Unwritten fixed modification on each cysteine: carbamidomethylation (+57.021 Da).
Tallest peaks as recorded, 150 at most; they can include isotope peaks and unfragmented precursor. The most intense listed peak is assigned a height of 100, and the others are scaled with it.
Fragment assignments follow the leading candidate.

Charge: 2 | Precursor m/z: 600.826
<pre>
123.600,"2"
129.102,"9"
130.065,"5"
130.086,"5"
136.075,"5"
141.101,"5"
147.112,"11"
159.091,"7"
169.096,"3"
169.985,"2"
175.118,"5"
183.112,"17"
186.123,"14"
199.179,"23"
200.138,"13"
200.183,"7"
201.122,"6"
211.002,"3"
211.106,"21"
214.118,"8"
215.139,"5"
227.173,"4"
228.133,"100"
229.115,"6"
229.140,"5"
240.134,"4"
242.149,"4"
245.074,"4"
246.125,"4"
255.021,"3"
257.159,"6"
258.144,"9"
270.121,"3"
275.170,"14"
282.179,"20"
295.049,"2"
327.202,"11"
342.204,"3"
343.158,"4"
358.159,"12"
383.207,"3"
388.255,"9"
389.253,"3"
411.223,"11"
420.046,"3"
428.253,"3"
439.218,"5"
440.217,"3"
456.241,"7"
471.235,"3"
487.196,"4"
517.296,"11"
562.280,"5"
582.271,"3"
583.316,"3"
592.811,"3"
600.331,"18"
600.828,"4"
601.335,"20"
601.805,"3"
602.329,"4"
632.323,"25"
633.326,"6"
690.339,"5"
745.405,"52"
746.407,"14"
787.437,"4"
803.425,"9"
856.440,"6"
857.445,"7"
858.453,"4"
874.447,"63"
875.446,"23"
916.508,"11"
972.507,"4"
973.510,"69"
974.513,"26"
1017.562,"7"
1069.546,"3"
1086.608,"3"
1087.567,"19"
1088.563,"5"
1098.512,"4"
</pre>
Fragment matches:
| m/z | ion |
|---|---|
| 147.112 | y1 +K |
| 275.170 | y2 +Q |
| 388.255 | y3 +L |
| 517.296 | y4 +E |
| 632.323 | y5 +D |
| 745.405 | y6 +I |
| 874.447 | y7 +E |
| 973.510 | y8 +V |
| 1087.567 | y9 +N |
| 228.133 | b2 +LN |
| 327.202 | b3 +V |
| 456.241 | b4 +E |
| 129.102 | y1-H2O |
| 130.086 | y1-NH3 |
| 257.159 | y2-H2O |
| 258.144 | y2-NH3 |
| 856.440 | y7-H2O |
| 1069.546 | y9-H2O |
| 211.106 | b2-NH3 |
| 439.218 | b4-NH3 |
| 200.138 | a2 |
| 600.828 | p 2+ |
| 186.123 | internal NV-CO |
| 214.118 | internal NV |
| 242.149 | internal LQ |
| 245.074 | internal DE |
| 343.158 | internal NVE |
| 358.159 | internal EID |
| 440.217 | b4-NH3 13C |
| 633.326 | y5 13C |
| 746.407 | y6 13C |
| 875.446 | y7 13C |
| 974.513 | y8 13C |
| 1088.563 | y9 13C |
Putative peptide: LNVEIDELQK [0.99]
Chemical formula: C52H89N13O19; Calculated monoisotopic mass: 1199.6398 Da; Explained intensity: 67%; Bond coverage: 9 of 9; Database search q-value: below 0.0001; Residues whose order the peaks leave open: none

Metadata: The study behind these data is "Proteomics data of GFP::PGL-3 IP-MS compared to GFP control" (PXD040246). This one is from Caenorhabditis elegans. Immunoprecipitation-mass spectrometry was used to identify protein components of PGL granules in heat-stressed Caenorhabditis elegans embryos. GFP::PGL-3 was pulled down with GFP-Trap beads from extracts of embryos grown at 26 °C and compared with a GFP-only control pull-down. Experimental condition: material: embryos; treatment: heat stress (26 °C); extract: GFP-Trap immunoprecipitation. Digestion was done with trypsin. Spectra were acquired by HCD fragmentation; the instrument was Orbitrap Exploris 480.